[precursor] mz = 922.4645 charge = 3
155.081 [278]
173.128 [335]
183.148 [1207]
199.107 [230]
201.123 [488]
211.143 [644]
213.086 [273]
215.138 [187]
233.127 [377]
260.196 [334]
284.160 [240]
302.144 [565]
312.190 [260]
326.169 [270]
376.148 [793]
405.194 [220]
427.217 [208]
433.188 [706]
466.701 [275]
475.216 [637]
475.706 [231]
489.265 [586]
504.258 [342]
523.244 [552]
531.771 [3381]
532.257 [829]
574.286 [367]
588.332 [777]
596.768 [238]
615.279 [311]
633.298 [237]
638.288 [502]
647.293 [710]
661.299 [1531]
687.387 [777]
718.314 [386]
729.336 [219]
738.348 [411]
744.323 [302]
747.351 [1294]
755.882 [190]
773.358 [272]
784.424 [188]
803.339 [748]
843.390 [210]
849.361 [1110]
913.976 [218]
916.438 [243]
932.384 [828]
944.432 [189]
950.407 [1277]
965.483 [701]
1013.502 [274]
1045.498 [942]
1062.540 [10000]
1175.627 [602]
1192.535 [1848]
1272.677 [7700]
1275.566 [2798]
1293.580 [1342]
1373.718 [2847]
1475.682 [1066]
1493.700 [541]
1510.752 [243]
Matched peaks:
mz,ion
155.081,b2
173.128,TV-28 internal
183.148,PI-28 internal
199.107,TP internal
201.123,TV internal
211.143,PI internal
215.138,TL internal
260.196,y2
312.190,TPI internal
376.148,PYD internal
405.194,a4
433.188,b4
475.216,PYDV internal
489.265,y4
504.258,a5
531.771,y9^2
532.257,b5
574.286,PYDVV internal
588.332,y5
661.299,b6
718.314,b7
784.424,y7-18
849.361,b8
950.407,b9
965.483,y8
1062.540,y9
1175.627,y10
1192.535,b11
1272.677,y11
1275.566,b12-18
1293.580,b12
1373.718,y12
1475.682,b14-18
1493.700,b14
Shortlist:
#1 PGFMVEGMTLETVTPIPYDVVNDLK - 99%
PTMs: none
Elemental formula: C125H197N27O39S2
Calculated monoisotopic mass: 2764.3703 Da
Precursor error: +0.5 ppm
Precursor neutral mass: 2764.372 Da
Stretches of unproven order: P1-G2, F3-M4, L10-E11, Y18-V20, N22-D23, L24-K25

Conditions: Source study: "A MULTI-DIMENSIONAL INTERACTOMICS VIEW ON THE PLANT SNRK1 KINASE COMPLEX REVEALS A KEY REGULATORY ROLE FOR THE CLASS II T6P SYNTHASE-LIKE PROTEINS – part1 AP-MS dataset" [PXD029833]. Organism(s): Arabidopsis thaliana. The digestion used trypsin.